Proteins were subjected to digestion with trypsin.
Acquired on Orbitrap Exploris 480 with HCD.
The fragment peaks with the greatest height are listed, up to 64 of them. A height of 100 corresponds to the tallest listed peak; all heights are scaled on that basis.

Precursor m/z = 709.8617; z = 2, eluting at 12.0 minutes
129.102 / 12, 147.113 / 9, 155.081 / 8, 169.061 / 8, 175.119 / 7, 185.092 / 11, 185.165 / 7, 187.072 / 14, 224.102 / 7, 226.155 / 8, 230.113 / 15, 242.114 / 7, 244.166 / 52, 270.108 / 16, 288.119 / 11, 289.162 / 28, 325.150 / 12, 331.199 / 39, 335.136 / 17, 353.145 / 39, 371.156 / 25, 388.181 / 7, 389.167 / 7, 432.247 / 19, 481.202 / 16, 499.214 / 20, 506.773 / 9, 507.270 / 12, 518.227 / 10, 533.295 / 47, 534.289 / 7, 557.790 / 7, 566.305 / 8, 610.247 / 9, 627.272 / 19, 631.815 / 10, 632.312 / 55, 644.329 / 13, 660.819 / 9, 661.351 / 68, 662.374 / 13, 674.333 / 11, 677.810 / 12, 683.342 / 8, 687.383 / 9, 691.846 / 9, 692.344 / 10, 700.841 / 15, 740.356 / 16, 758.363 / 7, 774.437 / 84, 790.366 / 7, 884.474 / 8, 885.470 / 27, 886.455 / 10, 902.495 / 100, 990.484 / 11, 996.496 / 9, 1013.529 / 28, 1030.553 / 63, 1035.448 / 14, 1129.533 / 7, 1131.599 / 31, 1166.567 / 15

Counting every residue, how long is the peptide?
Length: 13 residues.

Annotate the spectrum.
y1 +K	147.113
y2 +P	244.166
y3 +S	331.199
y4 +T	432.247
y5 +T	533.295
y6 +Q	661.351
y7 +L	774.437
y8 +Q	902.495
y9 +Q	1030.553
y10 +T	1131.599
y10 2+	566.305
b2 +EG	187.072
b3 +T	288.119
b4 +T	389.167
b7 +QQL	758.363
y1-H2O	129.102
y2-H2O	226.155
y6-NH3	644.329
y8-NH3	885.470
y9-NH3	1013.529
y9-H2O 2+	506.773
y9-NH3 2+	507.270
y10-NH3 2+	557.790
b2-H2O	169.061
b3-H2O	270.108
b4-H2O	371.156
b5-H2O	499.214
b6-H2O	627.272
b7-H2O	740.356
int SP	185.092
int TQ	230.113
int GTTQ	388.181

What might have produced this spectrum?
1. EGTTQQLQTTSPK (0.99)

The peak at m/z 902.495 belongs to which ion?
m/z 902.495 represents y8, namely the last 8 residues (QLQTTSPK), charge 1+.

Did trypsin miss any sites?
Count: 0.